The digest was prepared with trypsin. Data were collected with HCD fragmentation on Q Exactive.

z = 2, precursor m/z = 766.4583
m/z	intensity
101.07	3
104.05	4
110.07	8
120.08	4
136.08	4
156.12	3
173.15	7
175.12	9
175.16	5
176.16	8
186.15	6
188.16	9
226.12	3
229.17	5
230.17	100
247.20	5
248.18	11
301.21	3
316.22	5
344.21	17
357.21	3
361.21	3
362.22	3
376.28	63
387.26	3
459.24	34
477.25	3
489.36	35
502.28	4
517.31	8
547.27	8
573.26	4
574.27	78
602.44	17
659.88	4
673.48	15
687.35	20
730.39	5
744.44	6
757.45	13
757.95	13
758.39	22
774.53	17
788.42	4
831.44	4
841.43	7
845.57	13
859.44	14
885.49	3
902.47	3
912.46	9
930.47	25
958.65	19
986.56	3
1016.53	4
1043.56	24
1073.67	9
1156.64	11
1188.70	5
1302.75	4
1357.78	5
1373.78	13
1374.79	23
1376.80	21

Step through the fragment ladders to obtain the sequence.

Since the precursor at m/z 766.4583 has charge 2+, its neutral mass is 1530.902 Da.

Start at 19.018 (water plus a proton) and follow the y series from the C-terminus:
y1 376.28: +357.26 = K(+229.16)
y2 489.36: +113.08 = L/I
y3 602.44: +113.08 = L/I
y4 673.48: +71.04 = A
y5 774.53: +101.05 = T
y6 845.57: +71.04 = A
y7 958.65: +113.08 = L/I
y8 1073.67: +115.02 = D
y9 1188.70: +115.03 = D
How far from the last y ion to MH+? 343.21 = N with the terminal +229.16

b series from the N-terminal end, starting value H+ (1.007):
b1 344.21: +343.20 = N with the terminal +229.16
b2 459.24: +115.03 = D
b3 574.27: +115.03 = D
b4 687.35: +113.08 = L/I
b5 758.39: +71.04 = A
b6 859.44: +101.05 = T
b7 930.47: +71.03 = A
b8 1043.56: +113.09 = L/I
b9 1156.64: +113.08 = L/I
What is left from the last b ion to MH+ less water: 357.26 = K(+229.16)

The spectrum is assigned to (tmt)-NDDLATAILK(tmt), calculated mass 1530.902 Da. Note that the steps do not separate L from I.

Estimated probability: 0.99
Fragment assignments: [(230.17, "tag ion"), (574.27, "b3"), (376.28, "y1"), (489.36, "y2"), (459.24, "b2"), (930.47, "b7"), (1043.56, "b8"), (758.39, "b5"), (687.35, "b4"), (958.65, "y7"), (602.44, "y3"), (774.53, "y5"), (344.21, "b1"), (673.48, "y4"), (859.44, "b6"), (757.95, "prec-NH3^2+"), (845.57, "y6"), (757.45, "prec-H2O^2+"), (1156.64, "b9"), (912.46, "b7-H2O"), (1073.67, "y8"), (841.43, "b6-H2O"), (1188.70, "y9"), (316.22, "a1"), (730.39, "a5"), (831.44, "a6"), (902.47, "a7"), (357.21, "internal LATA")]
Probably mixed in: (tmt)-MADLQIDQLTR, 2+, precursor 766.92. Ions: y1 175.12, y4 517.31, b3 547.27, b5 788.42, y8 986.56, b7 1016.53